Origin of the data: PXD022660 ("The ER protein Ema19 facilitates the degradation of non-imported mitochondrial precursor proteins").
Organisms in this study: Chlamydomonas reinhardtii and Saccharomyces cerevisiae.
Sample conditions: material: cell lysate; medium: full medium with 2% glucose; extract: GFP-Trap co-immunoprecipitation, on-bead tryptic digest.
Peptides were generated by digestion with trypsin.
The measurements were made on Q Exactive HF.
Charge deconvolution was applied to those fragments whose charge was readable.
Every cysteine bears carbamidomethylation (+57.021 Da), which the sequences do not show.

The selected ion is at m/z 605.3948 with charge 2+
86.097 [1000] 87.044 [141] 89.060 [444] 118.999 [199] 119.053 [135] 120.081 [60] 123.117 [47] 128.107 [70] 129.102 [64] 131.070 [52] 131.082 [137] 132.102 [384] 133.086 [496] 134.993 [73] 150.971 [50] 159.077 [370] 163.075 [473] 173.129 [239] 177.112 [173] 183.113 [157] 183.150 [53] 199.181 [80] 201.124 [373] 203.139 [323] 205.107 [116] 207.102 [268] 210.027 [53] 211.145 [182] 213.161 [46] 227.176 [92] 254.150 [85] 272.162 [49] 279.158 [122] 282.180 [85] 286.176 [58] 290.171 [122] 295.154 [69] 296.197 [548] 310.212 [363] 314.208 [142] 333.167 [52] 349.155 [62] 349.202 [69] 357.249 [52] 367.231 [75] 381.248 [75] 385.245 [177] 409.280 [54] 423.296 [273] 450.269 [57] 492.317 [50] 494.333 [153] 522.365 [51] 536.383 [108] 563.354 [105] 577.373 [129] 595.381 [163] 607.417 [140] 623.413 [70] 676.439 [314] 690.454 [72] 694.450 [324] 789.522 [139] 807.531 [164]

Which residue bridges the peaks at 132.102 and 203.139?
The residue mass of alanine (A) is 71.037, which matches the gap of 71.037.

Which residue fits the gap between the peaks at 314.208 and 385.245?
It works out to 71.037, which fits alanine (A) (residue mass 71.037).

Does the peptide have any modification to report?
None.

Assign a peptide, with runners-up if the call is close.
VTIAPLVLLSAL (0.99)

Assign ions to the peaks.
86.097  imm L/I
296.197  b3-18
132.102  y1
201.124  b2
159.077  internal-SA
310.212  internal-PLV
694.450  b7
203.139  y2
676.439  b7-18
423.296  internal-PLVL
173.129  a2
211.145  internal-PL
385.245  b4
807.531  b8
595.381  b6
183.113  b2-18
314.208  b3
789.522  b8-18
131.082  internal-SA-28
577.373  b6-18
290.171  y3
536.383  internal-PLVLL
227.176  internal-LL
282.180  internal-IAP
199.181  internal-LL-28
367.231  b4-18
381.248  internal-APLV
623.413  internal-PLVLLS
286.176  internal-TIA
183.150  internal-PL-28
357.249  a4
272.162  y3-18
213.161  internal-LV

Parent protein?
26S proteasome regulatory subunit RPN8 (RPN8, Q08723, Saccharomyces cerevisiae), residues 8 to 19.

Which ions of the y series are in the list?
y1, y2 and y3.